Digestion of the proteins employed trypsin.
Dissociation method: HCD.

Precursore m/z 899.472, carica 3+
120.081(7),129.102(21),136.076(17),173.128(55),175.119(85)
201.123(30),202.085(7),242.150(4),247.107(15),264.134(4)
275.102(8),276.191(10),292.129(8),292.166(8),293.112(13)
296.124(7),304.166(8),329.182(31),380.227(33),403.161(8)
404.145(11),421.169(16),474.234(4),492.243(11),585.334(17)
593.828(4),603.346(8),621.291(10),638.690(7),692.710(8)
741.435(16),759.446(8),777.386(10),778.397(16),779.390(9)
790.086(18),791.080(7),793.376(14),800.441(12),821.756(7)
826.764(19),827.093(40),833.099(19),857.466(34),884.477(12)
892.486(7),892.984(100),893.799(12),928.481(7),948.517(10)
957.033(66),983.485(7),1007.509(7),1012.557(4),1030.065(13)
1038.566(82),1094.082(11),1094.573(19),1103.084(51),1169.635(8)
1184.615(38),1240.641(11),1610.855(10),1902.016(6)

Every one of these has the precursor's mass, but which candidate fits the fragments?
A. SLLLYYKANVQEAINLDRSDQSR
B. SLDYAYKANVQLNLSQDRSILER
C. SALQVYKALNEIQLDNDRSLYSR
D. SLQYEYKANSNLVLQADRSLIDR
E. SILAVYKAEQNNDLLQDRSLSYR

D. Matched ions (b and y): 2 for A, 4 for B, 1 for C, 17 for D and 2 for E.

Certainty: 0.99
Interpreted peaks:
136.076 imm(Y)
173.128 a2
175.119 y1
201.123 b2
242.150 int(LQ)
264.134 int(QY-CO)
275.102 int(YE-H2O)
292.129 int(QY)
292.166 int(YK)
293.112 int(YE)
329.182 b3
380.227 y6++
403.161 int(QYE-H2O)
421.169 int(QYE)
474.234 b4-H2O
492.243 b4
585.334 y5-H2O
593.828 y10++
603.346 y5
621.291 b5
741.435 y6-H2O
759.446 y6
800.441 y14++
857.466 y15++
884.477 y16-NH3++
892.984 y16++
893.799 p-NH3+++
928.481 y8-NH3
948.517 y17-NH3++
957.033 y17++
983.485 b8
1038.566 y18++
1094.082 y19-H2O++
1094.573 y19-NH3++
1103.084 y19++
1169.635 y10-NH3
1184.615 y20++